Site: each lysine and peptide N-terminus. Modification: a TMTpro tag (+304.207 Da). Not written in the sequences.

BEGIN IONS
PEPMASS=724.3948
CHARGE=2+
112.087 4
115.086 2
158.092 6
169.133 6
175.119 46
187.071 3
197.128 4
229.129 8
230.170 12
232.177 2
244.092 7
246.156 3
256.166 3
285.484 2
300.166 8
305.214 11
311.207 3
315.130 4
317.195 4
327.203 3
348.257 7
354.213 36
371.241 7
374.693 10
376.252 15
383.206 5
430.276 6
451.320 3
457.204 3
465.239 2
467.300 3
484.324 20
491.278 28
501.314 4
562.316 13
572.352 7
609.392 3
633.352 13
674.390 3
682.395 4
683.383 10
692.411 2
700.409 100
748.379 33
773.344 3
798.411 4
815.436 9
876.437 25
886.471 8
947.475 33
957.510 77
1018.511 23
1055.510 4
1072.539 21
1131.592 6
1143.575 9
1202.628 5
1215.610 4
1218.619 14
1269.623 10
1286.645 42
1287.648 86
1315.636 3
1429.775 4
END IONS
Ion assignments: 175.119 y1, 246.156 y2, 317.195 y3, 430.276 y4, 501.314 y5, 572.352 y6, 700.409 y7, 815.436 y8, 886.471 y9, 957.510 y10, 1072.539 y11, 376.252 b1, 491.278 b2, 562.316 b3, 633.352 b4, 748.379 b5, 876.437 b6, 947.475 b7, 1018.511 b8, 1131.592 b9, 1202.628 b10, 158.092 y1-NH3, 229.129 y2-NH3, 300.166 y3-NH3, 683.383 y7-NH3, 798.411 y8-NH3, 1055.510 y11-NH3, 348.257 a1, 187.071 int. DA, 244.092 int. DQ, 256.166 int. AAL, 315.130 int. ADQ, 327.203 int. AALA, 112.087 immonium R-NH3, 305.214 whole tag
Suggested sequence: ADAADQAALAAR
Match confidence: 99%
Molecular formula: C54[13C]7H103N17[15N]2O21 | Matched intensity: 64% | Bond coverage: 11 of 11 | Taxon: Mus musculus | Residues whose order the peaks leave open: none

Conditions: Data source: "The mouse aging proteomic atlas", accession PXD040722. Biological source: Mus musculus. Conditions of this sample: strain: C57BL/6J; genotype: wild type; mixed in run: ages 6, 15, 24 and 30 months. The peptides come from proteins digested with trypsin. MS/MS acquired on Orbitrap Fusion Lumos.